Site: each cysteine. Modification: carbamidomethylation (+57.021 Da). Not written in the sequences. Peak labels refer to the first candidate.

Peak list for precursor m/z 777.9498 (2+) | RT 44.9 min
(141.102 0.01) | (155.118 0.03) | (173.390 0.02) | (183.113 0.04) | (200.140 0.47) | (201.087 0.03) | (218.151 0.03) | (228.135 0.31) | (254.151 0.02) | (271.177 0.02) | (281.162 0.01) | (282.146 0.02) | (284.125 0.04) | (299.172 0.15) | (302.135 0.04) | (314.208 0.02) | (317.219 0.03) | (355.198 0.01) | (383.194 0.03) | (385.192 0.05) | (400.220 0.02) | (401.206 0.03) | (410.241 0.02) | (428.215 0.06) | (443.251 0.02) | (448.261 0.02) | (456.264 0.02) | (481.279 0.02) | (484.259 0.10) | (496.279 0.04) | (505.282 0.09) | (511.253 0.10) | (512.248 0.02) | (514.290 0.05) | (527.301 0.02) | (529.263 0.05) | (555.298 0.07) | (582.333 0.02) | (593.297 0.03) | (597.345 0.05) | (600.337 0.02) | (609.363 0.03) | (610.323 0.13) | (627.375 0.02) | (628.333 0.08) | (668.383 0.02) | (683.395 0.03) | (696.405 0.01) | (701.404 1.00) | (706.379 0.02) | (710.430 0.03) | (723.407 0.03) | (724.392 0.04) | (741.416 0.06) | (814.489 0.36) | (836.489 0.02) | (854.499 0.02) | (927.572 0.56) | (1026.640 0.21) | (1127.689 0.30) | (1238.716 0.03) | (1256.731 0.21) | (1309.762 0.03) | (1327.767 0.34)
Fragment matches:
mz,ion
218.151,y2
317.219,y3
448.261,y4
505.282,y5
701.404,y7
814.489,y8
927.572,y9
1026.640,y10
1127.689,y11
1256.731,y12
1327.767,y13
228.135,b2
299.172,b3
428.215,b4
529.263,b5
628.333,b6
741.416,b7
854.499,b8
1238.716,y12-H2O
1309.762,y13-H2O
281.162,b3-H2O
282.146,b3-NH3
511.253,b5-H2O
610.323,b6-H2O
723.407,b7-H2O
724.392,b7-NH3
836.489,b8-H2O
200.140,a2
271.177,a3
400.220,a4
600.337,a6
201.087,internal AE
254.151,internal PVG
284.125,internal AET-H2O
302.135,internal AET
314.208,internal TVL
385.192,internal PVGM
401.206,internal AETV
443.251,internal ETVL
484.259,internal PVGMV
555.298,internal PVGMVA
Top hit: NIAETVLIPVGMVAK
Est. probability: 99%
PTMs: none
Formula: C70H123N17O20S
Mass error: -0.0 ppm
Backbone bonds with an ion: 11 of 14
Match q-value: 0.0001
Measured neutral mass: 1553.885 Da
Order not fixed by the main ion series: N1-I2, P9-V10, A14-K15

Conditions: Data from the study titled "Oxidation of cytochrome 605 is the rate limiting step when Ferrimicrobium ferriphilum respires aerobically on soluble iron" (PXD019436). This one is from Ferrimicrobium acidiphilum DSM 19497. Conditions of this sample: run type: fraction series; strain: DSM 19497; material: cells; fraction: basic reverse phase fraction 02. Enzyme: trypsin. Instrument = Orbitrap Fusion; fragmentation = HCD.